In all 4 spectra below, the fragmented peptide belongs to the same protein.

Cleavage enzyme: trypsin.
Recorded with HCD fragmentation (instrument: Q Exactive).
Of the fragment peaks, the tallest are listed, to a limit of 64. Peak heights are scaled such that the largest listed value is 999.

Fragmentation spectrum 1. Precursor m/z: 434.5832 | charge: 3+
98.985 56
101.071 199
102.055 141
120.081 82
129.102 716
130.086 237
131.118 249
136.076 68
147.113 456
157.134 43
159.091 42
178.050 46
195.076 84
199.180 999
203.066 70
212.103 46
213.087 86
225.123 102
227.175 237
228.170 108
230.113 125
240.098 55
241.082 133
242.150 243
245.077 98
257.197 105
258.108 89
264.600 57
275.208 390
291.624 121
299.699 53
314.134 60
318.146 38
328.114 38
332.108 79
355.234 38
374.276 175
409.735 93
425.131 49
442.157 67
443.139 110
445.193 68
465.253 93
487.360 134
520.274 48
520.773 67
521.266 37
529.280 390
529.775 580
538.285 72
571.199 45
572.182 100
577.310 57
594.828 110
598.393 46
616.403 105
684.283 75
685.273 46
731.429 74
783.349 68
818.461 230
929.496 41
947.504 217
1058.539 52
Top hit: ILQESDELVKK
Confidence: confident
Assigned peaks: y1+ +K (147.113), y2+ +K (275.208), y3+ +V (374.276), y4+ +L (487.360), y5+ +E (616.403), y6+ +D (731.429), y7+ +S (818.461), y7++ (409.735), y8+ +E (947.504), y9++ +Q (538.285), y10++ +L (594.828), b2+ +IL (227.175), b3+ +Q (355.234), y1-H2O+ (129.102), y1-NH3+ (130.086), y2-H2O+ (257.197), y5-H2O+ (598.393), y5-H2O++ (299.699), y8-H2O+ (929.496), y8-H2O++ (465.253), y9-NH3+ (1058.539), y9-H2O++ (529.280), y9-NH3++ (529.775), a2+ (199.180), internal-SD (203.066), internal-VK (228.170), internal-QE-CO (230.113), internal-QE-H2O (240.098), internal-LQ (242.150), internal-DE (245.077), internal-QE (258.108), internal-ESD (332.108), internal-SDEL (445.193), imm(Q) (101.071), imm(E) (102.055)

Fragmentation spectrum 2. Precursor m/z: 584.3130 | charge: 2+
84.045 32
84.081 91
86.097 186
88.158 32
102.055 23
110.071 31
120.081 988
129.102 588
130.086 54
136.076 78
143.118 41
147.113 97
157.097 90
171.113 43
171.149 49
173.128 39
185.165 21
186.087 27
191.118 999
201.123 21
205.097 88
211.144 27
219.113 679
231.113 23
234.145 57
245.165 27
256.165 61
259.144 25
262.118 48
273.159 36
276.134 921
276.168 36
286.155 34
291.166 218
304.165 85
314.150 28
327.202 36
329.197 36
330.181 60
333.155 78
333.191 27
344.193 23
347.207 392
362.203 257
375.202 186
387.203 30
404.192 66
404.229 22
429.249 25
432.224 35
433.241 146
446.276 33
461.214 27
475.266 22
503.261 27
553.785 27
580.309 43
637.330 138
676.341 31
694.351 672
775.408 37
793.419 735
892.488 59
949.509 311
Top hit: AFGVVGGFAAGSK
Confidence: confident
Assigned peaks: y1+ +K (147.113), y2+ +S (234.145), y3+ +G (291.166), y4+ +A (362.203), y5+ +A (433.241), y6+ +F (580.309), y7+ +G (637.330), y8+ +G (694.351), y9+ +V (793.419), y10+ +V (892.488), y11+ +G (949.509), b2+ +AF (219.113), b3+ +G (276.134), b4+ +V (375.202), y1-H2O+ (129.102), y1-NH3+ (130.086), y3-H2O+ (273.159), y4-H2O+ (344.193), y8-H2O+ (676.341), y9-H2O+ (775.408), a2+ (191.118), a4+ (347.207), internal-GV (157.097), internal-FG (205.097), internal-GVV (256.165), internal-GGF (262.118), internal-FGV (304.165), internal-GGFA (333.155), imm(K-NH3) (84.081), imm(F) (120.081)

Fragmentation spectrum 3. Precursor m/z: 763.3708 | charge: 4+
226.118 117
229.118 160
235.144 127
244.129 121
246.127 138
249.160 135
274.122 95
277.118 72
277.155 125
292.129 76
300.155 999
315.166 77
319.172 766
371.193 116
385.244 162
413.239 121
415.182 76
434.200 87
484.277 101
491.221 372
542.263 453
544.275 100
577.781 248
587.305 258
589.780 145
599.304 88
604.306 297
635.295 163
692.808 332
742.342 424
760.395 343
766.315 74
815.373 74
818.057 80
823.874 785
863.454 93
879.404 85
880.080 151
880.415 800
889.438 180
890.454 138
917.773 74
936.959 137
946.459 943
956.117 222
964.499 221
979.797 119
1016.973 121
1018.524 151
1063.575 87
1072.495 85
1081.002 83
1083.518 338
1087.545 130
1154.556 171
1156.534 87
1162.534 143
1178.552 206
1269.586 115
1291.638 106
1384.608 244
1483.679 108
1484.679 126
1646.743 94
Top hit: LADLADKYQC[+57.0215]ILYVDDAHGEGVLGDSGR
Confidence: confident
Assigned peaks: y3+ +SGR (319.172), y4+ +D (434.200), y5+ +G (491.221), y6+ +L (604.306), y8+ +GV (760.395), y9+ +E (889.438), y10+ +G (946.459), y11+ +H (1083.518), y11++ (542.263), y12+ +A (1154.556), y12++ (577.781), y13+ +D (1269.586), y13++ (635.295), y14+ +D (1384.608), y14++ (692.808), y15+ +V (1483.679), y15++ (742.342), y16+ +Y (1646.743), y16++ (823.874), y17++ +L (880.415), y18++ +I (936.959), y19++ +C[+57.0215] (1016.973), y20++ +Q (1081.002), y21++ +Y (1162.534), y22+++ +K (818.057), y24+++ +AD (880.080), y25+++ +L (917.773), y26+++ +D (956.117), y27+++ +A (979.797), b3+ +LAD (300.155), b4+ +L (413.239), b5+ +A (484.277), b6+ +D (599.304), b8+ +KY (890.454), b9+ +Q (1018.524), b10+ +C[+57.0215] (1178.552), b10++ (589.780), b11+ +I (1291.638), a4+ (385.244), internal-DL (229.118), internal-DK (244.129), internal-C[+57.0215]I-CO (246.127), internal-LY-CO (249.160), internal-C[+57.0215]I (274.122), internal-LY (277.155), internal-YQ (292.129), internal-ADK (315.166), internal-ADLA (371.193), internal-DLAD (415.182), y15+ iso1 (1484.679)

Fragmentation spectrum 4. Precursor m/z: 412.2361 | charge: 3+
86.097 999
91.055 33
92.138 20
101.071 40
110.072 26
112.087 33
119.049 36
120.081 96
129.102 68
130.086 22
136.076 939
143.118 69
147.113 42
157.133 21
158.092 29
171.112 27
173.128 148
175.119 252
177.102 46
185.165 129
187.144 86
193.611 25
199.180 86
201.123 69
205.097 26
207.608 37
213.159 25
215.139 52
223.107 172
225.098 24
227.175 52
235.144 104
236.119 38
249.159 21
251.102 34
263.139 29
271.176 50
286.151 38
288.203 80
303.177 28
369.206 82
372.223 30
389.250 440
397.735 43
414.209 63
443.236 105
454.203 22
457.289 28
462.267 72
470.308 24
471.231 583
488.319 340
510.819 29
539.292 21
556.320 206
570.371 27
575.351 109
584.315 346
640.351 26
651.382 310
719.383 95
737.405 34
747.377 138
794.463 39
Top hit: REQGLYVTIR
Confidence: confident
Assigned peaks: y1+ +R (175.119), y2+ +I (288.203), y3+ +T (389.250), y4+ +V (488.319), y5+ +Y (651.382), b2+ +RE (286.151), b3+ +Q (414.209), b3++ (207.608), b4+ +G (471.231), b4++ (236.119), b5+ +L (584.315), b6+ +Y (747.377), y1-NH3+ (158.092), y2-NH3+ (271.176), y3-NH3+ (372.223), y4-H2O+ (470.308), b4-NH3+ (454.203), a4+ (443.236), a5+ (556.320), a6+ (719.383), internal-GL-CO (143.118), internal-GL (171.112), internal-VT-CO (173.128), internal-TI-CO (187.144), internal-VT (201.123), internal-TI (215.139), internal-YV-CO (235.144), internal-YV (263.139), imm(L/I) (86.097), imm(Q) (101.071), imm(R-NH3) (112.087), imm(Y) (136.076)

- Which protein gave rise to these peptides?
  8-amino-7-oxononanoate synthase (COPRO5265_1289, B5Y9Z4, Coprothermobacter proteolyticus).

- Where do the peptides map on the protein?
  REQGLYVTIR (14-23), LADLADKYQCILYVDDAHGEGVLGDSGR (191-218), AFGVVGGFAAGSK (240-252), ILQESDELVKK (285-295).

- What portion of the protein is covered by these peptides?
  16% of the protein: 62 of 393 residues.